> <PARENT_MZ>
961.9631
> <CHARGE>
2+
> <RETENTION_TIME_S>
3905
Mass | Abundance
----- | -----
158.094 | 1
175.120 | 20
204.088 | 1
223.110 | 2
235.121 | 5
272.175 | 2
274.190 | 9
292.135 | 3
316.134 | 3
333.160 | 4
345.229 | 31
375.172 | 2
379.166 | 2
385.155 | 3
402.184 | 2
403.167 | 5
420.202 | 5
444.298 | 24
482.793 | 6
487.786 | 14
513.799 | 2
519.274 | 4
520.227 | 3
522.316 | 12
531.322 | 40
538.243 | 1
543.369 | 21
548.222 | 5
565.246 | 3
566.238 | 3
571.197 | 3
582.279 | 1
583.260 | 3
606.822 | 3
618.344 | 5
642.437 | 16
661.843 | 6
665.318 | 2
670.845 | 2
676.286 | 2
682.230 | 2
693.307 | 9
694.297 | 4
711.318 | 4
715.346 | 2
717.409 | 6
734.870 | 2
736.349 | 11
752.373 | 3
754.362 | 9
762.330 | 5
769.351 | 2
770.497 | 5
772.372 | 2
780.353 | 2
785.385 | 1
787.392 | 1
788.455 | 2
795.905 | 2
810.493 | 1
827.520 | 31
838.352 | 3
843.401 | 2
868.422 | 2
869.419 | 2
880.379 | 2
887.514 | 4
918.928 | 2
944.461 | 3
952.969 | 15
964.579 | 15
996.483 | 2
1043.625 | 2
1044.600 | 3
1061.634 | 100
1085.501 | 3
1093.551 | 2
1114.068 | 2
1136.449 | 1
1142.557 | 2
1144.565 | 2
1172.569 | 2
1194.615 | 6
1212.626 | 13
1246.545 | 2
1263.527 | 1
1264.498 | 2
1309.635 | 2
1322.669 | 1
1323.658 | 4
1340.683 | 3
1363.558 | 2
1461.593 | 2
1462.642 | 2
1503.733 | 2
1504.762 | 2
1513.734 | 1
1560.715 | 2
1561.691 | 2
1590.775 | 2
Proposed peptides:
* QGFSYQC[Trioxidation]PHGQVVVAVR (high)
Modifications: trioxidation on C7
Calculated mass: 1921.9105 Da
Error: +0.6 ppm
Explained intensity: 73%
Bonds covered: 14 of 16
Neutral mass: 1921.912 Da
Residues whose order the peaks leave open: Q1-F3
Fragment matches: 175.120 is y1+, 274.190 is y2+, 345.229 is y3+, 444.298 is y4+, 543.369 is y5+, 642.437 is y6+, 770.497 is y7+, 827.520 is y8+, 964.579 is y9+, 482.793 is y9++, 1061.634 is y10+, 531.322 is y10++, 1212.626 is y11+, 606.822 is y11++, 1340.683 is y12+, 670.845 is y12++, 752.373 is y13++, 1590.775 is y14+, 795.905 is y14++, 333.160 is b3+, 583.260 is b5+, 711.318 is b6+, 810.493 is y8-NH3+, 1044.600 is y10-NH3+, 1323.658 is y12-NH3+, 787.392 is y14-NH3++, 316.134 is b3-NH3+, 402.184 is b4-H2O+, 403.167 is b4-NH3+, 565.246 is b5-H2O+, 566.238 is b5-NH3+, 693.307 is b6-H2O+, 694.297 is b6-NH3+, 1264.498 is b11-NH3+, 1363.558 is b12-NH3+, 1462.642 is b13-NH3+, 1560.715 is b14-H2O+, 1561.691 is b14-NH3+, 158.094 is a2+, 952.969 is precursor-H2O++, 235.121 is internal PH, 292.135 is internal YQ, 379.166 is internal SYQ, 420.202 is internal PHGQ, 519.274 is internal PHGQV, 618.344 is internal PHGQVV

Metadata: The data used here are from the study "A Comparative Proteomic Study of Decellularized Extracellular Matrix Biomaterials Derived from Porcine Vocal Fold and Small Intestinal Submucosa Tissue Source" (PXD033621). The specimen is from Sus scrofa. Sample conditions: material: small intestinal submucosa; treatment: decellularized (commercial). Proteins were subjected to digestion with trypsin. The instrument used was Orbitrap Fusion.